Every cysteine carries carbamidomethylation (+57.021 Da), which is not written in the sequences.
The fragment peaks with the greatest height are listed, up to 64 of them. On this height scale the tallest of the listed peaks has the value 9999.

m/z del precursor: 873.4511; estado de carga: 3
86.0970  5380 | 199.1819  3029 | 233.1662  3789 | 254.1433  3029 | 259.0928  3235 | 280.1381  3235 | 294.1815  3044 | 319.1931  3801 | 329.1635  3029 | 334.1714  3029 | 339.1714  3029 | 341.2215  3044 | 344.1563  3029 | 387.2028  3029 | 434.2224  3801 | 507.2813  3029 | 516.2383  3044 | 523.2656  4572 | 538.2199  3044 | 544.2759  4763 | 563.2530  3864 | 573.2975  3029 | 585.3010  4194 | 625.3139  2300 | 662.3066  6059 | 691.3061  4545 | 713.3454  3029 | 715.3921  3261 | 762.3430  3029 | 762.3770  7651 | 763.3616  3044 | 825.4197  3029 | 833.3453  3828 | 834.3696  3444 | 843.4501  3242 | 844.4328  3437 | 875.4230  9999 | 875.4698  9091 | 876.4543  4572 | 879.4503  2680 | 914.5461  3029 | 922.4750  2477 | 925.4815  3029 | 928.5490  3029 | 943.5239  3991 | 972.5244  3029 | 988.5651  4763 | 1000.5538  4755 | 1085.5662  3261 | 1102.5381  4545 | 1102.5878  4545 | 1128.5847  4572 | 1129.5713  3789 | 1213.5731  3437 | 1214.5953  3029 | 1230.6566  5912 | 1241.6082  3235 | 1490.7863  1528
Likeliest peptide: LLCSQLQVADFLQNILAQEDTAK
Match confidence: fairly confident, 90%
Mods: only the fixed ones | Molecular formula: C114H188N30O38S | Monoisotopic mass: 2617.3422 Da | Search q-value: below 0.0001 | From protein: Outer kinetochore KNL1 complex subunit ZWINT (ZWINT, O95229) | Order not fixed by the main ion series: L1-C3, S4-L6, V8-D10, F11-L12, N14-I15, A17-E19, T21-K23
Annotation: [(875.4698, "y8"), (762.3770, "y7"), (1230.6566, "y11"), (86.0970, "immonium L/I"), (1128.5847, "b10"), (1102.5878, "y10"), (319.1931, "y3"), (434.2224, "y4"), (715.3921, "b6"), (1085.5662, "y10-NH3"), (843.4501, "b7"), (341.2215, "internal-LQV"), (199.1819, "a2"), (387.2028, "b3"), (825.4197, "b7-H2O"), (925.4815, "b8-NH3"), (879.4503, "y16-H2O 2+"), (1490.7863, "y13")]

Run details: Species: Homo sapiens. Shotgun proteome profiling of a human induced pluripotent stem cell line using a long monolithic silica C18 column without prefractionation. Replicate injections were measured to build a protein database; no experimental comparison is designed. The sample: material: induced pluripotent stem cells; strain: 32R1-P32. Digestion of the proteins employed trypsin. Instrument | TripleTOF 5600.